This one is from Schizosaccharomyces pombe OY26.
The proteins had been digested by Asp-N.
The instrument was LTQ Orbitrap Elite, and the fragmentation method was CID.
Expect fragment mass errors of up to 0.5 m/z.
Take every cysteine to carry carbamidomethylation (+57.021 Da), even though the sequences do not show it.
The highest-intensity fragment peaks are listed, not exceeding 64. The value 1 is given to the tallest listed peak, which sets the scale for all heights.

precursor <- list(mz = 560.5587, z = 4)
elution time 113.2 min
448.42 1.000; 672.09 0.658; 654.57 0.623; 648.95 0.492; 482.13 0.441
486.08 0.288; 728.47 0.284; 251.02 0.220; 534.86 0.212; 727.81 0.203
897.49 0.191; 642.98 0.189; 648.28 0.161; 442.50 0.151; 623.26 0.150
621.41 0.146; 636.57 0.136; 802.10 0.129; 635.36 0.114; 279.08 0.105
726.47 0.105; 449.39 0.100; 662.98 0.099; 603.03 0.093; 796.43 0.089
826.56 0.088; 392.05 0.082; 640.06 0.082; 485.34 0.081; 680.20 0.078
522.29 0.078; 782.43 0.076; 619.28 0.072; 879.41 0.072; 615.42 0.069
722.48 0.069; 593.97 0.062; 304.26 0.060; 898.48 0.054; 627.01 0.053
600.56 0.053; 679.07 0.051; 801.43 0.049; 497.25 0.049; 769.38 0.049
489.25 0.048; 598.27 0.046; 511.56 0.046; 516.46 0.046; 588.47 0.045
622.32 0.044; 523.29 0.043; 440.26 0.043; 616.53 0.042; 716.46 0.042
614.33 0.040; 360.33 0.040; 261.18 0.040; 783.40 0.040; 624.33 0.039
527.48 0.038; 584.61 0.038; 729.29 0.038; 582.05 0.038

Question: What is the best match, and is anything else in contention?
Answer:
1. DYYKLLTPQTILAHAIHLE (near certain, 99%)

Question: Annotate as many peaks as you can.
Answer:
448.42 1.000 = y12+++; 672.09 0.658 = y12++; 654.57 0.623 = y17+++; 648.95 0.492 = unassigned; 482.13 0.441 = y13+++
486.08 0.288 = unassigned; 728.47 0.284 = unassigned; 251.02 0.220 = a2+; 534.86 0.212 = unassigned; 727.81 0.203 = unassigned
897.49 0.191 = b7+; 642.98 0.189 = unassigned; 648.28 0.161 = unassigned; 442.50 0.151 = unassigned; 623.26 0.150 = y11++
621.41 0.146 = unassigned; 636.57 0.136 = unassigned; 802.10 0.129 = unassigned; 635.36 0.114 = unassigned; 279.08 0.105 = b2+
726.47 0.105 = unassigned; 449.39 0.100 = unassigned; 662.98 0.099 = y12-H2O++; 603.03 0.093 = unassigned; 796.43 0.089 = b6+
826.56 0.088 = y15-H2O++; 392.05 0.082 = unassigned; 640.06 0.082 = unassigned; 485.34 0.081 = unassigned; 680.20 0.078 = unassigned
522.29 0.078 = unassigned; 782.43 0.076 = unassigned; 619.28 0.072 = unassigned; 879.41 0.072 = unassigned; 615.42 0.069 = unassigned
722.48 0.069 = y13++; 593.97 0.062 = unassigned; 304.26 0.060 = unassigned; 898.48 0.054 = b7+ isotope; 627.01 0.053 = unassigned
600.56 0.053 = unassigned; 679.07 0.051 = unassigned; 801.43 0.049 = unassigned; 497.25 0.049 = unassigned; 769.38 0.049 = unassigned
489.25 0.048 = unassigned; 598.27 0.046 = unassigned; 511.56 0.046 = unassigned; 516.46 0.046 = unassigned; 588.47 0.045 = unassigned
622.32 0.044 = unassigned; 523.29 0.043 = unassigned; 440.26 0.043 = unassigned; 616.53 0.042 = unassigned; 716.46 0.042 = unassigned
614.33 0.040 = unassigned; 360.33 0.040 = unassigned; 261.18 0.040 = unassigned; 783.40 0.040 = unassigned; 624.33 0.039 = unassigned
527.48 0.038 = unassigned; 584.61 0.038 = unassigned; 729.29 0.038 = unassigned; 582.05 0.038 = unassigned